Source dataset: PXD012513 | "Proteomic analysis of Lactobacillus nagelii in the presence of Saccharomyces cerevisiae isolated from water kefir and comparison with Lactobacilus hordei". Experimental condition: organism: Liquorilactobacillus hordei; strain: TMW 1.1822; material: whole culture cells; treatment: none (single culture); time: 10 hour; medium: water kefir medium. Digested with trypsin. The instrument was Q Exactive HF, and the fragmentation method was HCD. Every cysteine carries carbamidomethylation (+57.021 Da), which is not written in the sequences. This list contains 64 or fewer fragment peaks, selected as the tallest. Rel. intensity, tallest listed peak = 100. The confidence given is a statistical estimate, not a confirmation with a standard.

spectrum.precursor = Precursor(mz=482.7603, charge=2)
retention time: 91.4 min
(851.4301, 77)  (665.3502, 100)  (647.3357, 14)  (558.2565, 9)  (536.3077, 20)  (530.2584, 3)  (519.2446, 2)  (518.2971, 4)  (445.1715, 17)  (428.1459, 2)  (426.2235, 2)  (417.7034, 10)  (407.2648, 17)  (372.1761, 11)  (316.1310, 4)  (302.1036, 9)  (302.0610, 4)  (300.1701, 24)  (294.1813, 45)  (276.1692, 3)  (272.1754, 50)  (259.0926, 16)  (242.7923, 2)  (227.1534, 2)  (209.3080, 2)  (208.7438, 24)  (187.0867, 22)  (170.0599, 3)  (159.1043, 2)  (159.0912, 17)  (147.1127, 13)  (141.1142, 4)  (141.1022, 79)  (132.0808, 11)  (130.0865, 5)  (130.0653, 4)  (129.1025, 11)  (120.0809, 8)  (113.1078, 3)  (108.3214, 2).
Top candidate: LWEEIFK 99%
Formula: C48H69N9O12
Calculated mass: 963.5066 Da
Cleavages seen: 6 of 6
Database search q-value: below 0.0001
Protein: Aminopeptidase (BSQ49_02195, A0A3Q8CCB8)
Residues: 171-177
Precursor neutral mass: 963.506 Da
Order taken from the database: none
Fragment annotation:
y1+ 147.1127
y2+ 294.1813
y3+ 407.2648
y4+ 536.3077
y5+ 665.3502
y6+ 851.4301
b2+ 300.1701
b4+ 558.2565
y1-H2O+ 129.1025
y1-NH3+ 130.0865
y2-H2O+ 276.1692
y4-H2O+ 518.2971
y5-H2O+ 647.3357
y6-NH3++ 417.7034
a2+ 272.1754
a4+ 530.2584
int(EE) 259.0926
int(WE) 316.1310
int(EEI) 372.1761
int(WEE) 445.1715
int(EEIF) 519.2446
imm. F 120.0809
imm. W 159.0912